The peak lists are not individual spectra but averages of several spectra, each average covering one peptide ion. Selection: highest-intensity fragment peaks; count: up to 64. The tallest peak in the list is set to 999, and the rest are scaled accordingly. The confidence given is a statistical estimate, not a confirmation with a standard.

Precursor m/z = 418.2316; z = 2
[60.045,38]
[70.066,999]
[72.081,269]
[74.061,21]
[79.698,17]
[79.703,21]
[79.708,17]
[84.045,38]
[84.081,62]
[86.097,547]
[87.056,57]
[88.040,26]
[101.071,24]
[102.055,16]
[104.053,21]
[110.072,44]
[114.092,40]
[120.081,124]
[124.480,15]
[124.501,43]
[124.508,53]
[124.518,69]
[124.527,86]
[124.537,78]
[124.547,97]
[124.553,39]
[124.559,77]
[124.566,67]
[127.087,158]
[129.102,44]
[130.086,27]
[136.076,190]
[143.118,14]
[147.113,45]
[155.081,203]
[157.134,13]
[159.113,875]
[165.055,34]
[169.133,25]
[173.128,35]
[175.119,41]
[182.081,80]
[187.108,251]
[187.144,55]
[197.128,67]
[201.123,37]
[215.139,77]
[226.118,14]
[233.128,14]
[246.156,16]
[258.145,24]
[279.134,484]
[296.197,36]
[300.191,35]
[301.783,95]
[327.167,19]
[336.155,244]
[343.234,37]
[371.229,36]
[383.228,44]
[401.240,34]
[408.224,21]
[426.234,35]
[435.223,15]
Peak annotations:
182.081	y1 +Y
279.134	y2 +P
336.155	y3 +G
435.223	y4 +V
187.108	b2 +SV
300.191	b3 +I
401.240	b4 +T
383.228	b4-H2O
60.045	a1
159.113	a2
127.087	int(GP-CO)
155.081	int(GP)
173.128	int(TV-CO)
187.144	int(IT-CO)
197.128	int(IT-H2O)
201.123	int(TV)
215.139	int(IT)
258.145	int(TVG)
371.229	int(ITVG)
70.066	imm(P)
72.081	imm(V)
74.061	imm(T)
86.097	imm(L/I)
136.076	imm(Y)
Rank 1: SVITVGPY
Estimated probability: 0.99
Modified residues: none; Molecular formula: C39H62N8O12; Calculated monoisotopic mass: 834.4487 Da; Intensity explained: 74%; Species: Escherichia coli

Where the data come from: This one is from Escherichia coli. Fragmentation: HCD.